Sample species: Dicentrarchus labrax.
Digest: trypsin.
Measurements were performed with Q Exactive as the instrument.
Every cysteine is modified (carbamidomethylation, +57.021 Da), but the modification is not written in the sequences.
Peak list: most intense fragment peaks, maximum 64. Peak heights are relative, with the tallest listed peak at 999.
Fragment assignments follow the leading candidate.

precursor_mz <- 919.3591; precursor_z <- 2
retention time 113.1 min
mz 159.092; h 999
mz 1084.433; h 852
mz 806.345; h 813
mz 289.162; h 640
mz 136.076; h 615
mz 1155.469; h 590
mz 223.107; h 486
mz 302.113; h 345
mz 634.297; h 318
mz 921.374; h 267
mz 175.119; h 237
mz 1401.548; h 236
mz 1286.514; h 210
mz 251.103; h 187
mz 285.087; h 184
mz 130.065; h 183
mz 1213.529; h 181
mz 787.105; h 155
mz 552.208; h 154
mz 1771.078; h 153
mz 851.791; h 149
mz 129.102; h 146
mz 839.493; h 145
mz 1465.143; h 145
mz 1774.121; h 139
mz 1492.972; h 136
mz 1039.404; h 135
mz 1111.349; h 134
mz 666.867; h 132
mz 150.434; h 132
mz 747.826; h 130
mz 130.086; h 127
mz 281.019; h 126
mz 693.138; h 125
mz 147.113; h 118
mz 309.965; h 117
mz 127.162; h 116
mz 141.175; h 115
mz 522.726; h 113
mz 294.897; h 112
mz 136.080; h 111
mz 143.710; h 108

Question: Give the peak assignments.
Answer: 136.076 is imm(Y) | 159.092 is imm(W) | 175.119 is y1 | 223.107 is a2 | 251.103 is b2 | 289.162 is y2 | 302.113 is int. WD | 552.208 is b4 | 634.297 is y5 | 806.345 is y7 | 921.374 is y8 | 1084.433 is y9 | 1155.469 is y10 | 1286.514 is y11 | 1401.548 is y12

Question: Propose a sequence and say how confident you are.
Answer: SYWDMAYDGDVMDNR (0.99)

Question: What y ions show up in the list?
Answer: y1, y2, y5, y7, y8, y9, y10, y11 and y12.

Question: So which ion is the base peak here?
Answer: m/z 159.092, ion imm(W), the immonium ion of tryptophan.